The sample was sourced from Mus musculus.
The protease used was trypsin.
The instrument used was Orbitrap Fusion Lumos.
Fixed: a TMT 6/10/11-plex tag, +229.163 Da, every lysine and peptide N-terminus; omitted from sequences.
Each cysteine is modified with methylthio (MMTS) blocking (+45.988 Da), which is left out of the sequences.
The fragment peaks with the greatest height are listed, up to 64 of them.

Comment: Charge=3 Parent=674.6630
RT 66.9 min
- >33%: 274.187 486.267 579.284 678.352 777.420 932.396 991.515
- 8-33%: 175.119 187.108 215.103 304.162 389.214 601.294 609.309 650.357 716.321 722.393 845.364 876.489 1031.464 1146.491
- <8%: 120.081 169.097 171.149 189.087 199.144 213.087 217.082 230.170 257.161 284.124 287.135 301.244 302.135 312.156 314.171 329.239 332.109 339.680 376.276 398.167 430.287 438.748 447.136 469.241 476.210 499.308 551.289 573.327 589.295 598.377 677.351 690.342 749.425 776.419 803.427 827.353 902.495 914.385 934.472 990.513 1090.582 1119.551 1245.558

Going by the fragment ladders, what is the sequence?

The uncharged mass of the precursor at m/z 674.6630 (3+) is 2020.967 Da.

The y-ion series, read from the C-terminus, with a start of 19.018 (water plus a proton):
y1 175.119: +156.101 = R
y2 274.187: +99.068 = V
y3 389.214: +115.027 = D
y4 486.267: +97.053 = P
y5 601.294: +115.027 = D
y6 716.321: +115.027 = D
y7 845.364: +129.043 = E
y8 932.396: +87.032 = S
y9 1031.464: +99.068 = V
y10 1146.491: +115.027 = D
y11 1245.558: +99.067 = V
Gap between the last y ion and the whole peptide (MH+): 776.42 = an unresolved gap

b-ion series, N-terminus onward, starting at 1.007 (a proton):
b1 329.239: +328.232 = V with the terminal +229.16
b2 430.287: +101.048 = T
b3 579.284: +148.997 = C(+45.99)
b4 678.352: +99.068 = V
b5 777.420: +99.068 = V
b6 876.489: +99.069 = V
b7 991.515: +115.026 = D
b8 1090.582: +99.067 = V

Matched peptide: VTCVVVDVSEDDPDVR. Calculated mass: 2020.965 Da.

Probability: 0.99
Ion assignments:
mz,ion
678.35,b4
777.42,b5
274.19,y2
486.27,y4
991.52,b7
932.40,y8
579.28,b3
716.32,y6
1146.49,y10
845.36,y7
601.29,y5
650.36,a4
175.12,y1
876.49,b6
187.11,internal VS
1031.46,y9
215.10,internal VD
389.21,y3
230.17,tag ion
314.17,internal VVD
329.24,b1
430.29,b2
213.09,internal DP
469.24,y4-NH3
749.43,a5
1245.56,y11
914.39,y8-H2O
217.08,internal SE
189.09,internal SE-CO
301.24,a1
551.29,a3
257.16,y2-NH3
827.35,y7-H2O
284.12,internal DVS-H2O
171.15,internal VV-CO
199.14,internal VV
302.14,internal DVS
447.14,internal SEDD
312.16,internal PDV
169.10,internal VS-H2O
1090.58,b8
332.11,internal SED